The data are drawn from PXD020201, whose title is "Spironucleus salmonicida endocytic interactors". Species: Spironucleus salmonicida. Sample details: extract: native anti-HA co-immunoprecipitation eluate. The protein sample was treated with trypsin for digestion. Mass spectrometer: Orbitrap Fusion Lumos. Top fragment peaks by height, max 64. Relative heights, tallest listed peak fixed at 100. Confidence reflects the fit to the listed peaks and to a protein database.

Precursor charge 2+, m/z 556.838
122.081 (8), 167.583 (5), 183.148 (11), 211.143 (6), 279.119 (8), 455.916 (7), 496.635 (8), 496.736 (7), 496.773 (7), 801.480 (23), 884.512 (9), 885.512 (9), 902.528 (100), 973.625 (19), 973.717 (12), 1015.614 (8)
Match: PITSAIELIR, high
Modified residues: none | Calculated monoisotopic mass: 1111.6601 Da | Explained intensity: 67% | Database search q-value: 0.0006 | Observed mass: 1111.661 Da | Residues whose order the peaks leave open: S4-R10
Annotated peaks: 801.480: y7 | 902.528: y8 +T | 1015.614: y9 +I | 211.143: b2 +PI | 884.512: y8-18 | 885.512: y8-17 | 183.148: a2